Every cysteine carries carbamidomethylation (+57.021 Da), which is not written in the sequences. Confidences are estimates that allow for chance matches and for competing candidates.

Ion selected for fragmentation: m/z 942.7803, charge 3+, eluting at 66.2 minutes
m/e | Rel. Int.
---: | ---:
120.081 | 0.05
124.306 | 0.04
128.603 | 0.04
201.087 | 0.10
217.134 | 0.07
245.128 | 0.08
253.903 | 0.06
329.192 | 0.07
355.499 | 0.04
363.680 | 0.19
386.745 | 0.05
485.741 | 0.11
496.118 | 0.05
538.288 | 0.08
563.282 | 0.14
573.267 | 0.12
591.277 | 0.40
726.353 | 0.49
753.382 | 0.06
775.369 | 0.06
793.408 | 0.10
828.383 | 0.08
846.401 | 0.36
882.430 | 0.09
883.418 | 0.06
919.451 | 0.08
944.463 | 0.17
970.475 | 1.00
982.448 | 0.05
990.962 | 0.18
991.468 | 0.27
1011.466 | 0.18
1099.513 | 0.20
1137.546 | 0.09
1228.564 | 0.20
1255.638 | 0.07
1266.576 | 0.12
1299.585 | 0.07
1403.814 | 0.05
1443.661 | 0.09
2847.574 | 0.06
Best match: SPSYGVPSAPPTLEGSAEEPFPGGGEGPR
Confidence: high, 90%
Elemental formula: C124H184N32O44
Calculated mass: 2825.3144 Da
Error: +1.6 ppm
Share of listed intensity explained: 76%
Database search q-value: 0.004
Protein match: Mitochondrial outer membrane protein SLC25A46 (Slc25a46, Q9CQS4)
Observed mass: 2825.319 Da
Peak annotations: 120.081 is immonium F | 201.087 is internal AE | 217.134 is internal PF-CO | 245.128 is internal PF | 329.192 is y3 | 363.680 is y8^2 | 485.741 is y10^2 | 538.288 is internal PPTLE | 563.282 is a6 | 573.267 is b6-H2O | 591.277 is b6 | 726.353 is y8 | 775.369 is b8 | 828.383 is b9-H2O | 846.401 is b9 | 970.475 is y10 | 982.448 is y20-NH3^2 | 990.962 is y20^2 | 991.468 is y20^2 M+1 | 1099.513 is y11 | 1228.564 is y12 | 1299.585 is y13 | 1443.661 is y15

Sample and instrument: Biological source: Mus musculus. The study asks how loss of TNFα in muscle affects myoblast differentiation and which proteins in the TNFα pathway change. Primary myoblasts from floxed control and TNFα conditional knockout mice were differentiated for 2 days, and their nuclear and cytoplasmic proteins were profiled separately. Conditions of this sample: material: primary myoblasts; genotype: floxed control (Tnf flox); time: 2 days differentiation; extract: cytoplasmic protein fraction. Proteolysis: trypsin. The mass spectrometer used was Orbitrap Exploris 480, with HCD as the fragmentation method.